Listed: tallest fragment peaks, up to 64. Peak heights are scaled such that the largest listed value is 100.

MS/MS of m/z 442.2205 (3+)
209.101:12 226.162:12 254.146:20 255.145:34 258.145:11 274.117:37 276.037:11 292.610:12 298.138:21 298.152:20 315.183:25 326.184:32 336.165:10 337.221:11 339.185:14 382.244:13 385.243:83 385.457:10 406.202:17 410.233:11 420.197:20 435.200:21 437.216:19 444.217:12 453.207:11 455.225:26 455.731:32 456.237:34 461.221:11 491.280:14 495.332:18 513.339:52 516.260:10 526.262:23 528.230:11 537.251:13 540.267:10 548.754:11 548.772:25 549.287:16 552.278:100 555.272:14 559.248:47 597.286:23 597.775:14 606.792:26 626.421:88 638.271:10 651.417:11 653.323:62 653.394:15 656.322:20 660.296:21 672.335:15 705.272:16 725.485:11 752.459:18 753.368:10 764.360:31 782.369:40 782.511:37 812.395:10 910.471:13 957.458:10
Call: IDWKETPEAHV, 0.99
Calculated mass: 1323.6459 Da; Error: -4.7 ppm; Cleavages seen: 8 of 10; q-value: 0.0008; Measured neutral mass: 1323.640 Da
Ion assignments: y_2 = 255.145, int(PEA) = 298.138, y_3 = 326.184, int(PEAH) = 435.200, y_4-H2O = 437.216, y_4 = 455.225, y_8++ = 455.731, y_8++ iso1 = 456.237, b_4-NH3 = 526.262, y_9-NH3++ = 540.267, y_9++ = 548.772, y_5 = 552.278, int(DWKE) = 559.248, y_10-H2O++ = 597.286, y_10-NH3++ = 597.775, y_6 = 653.323, b_5 = 672.335, y_7-H2O = 764.360, y_7 = 782.369, y_8 = 910.471

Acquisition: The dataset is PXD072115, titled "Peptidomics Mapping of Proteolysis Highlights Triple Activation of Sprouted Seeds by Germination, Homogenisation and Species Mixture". The study examines how germination, homogenisation of sprouts and co-incubation of homogenates from different species enhance proteolysis of seed proteins. Peptides released from chickpea, lentil, mung bean and broccoli were profiled in soaked seeds, sprouted seeds, and homogenised sprouts incubated alone or mixed with other species. Instrument: timsTOF Pro.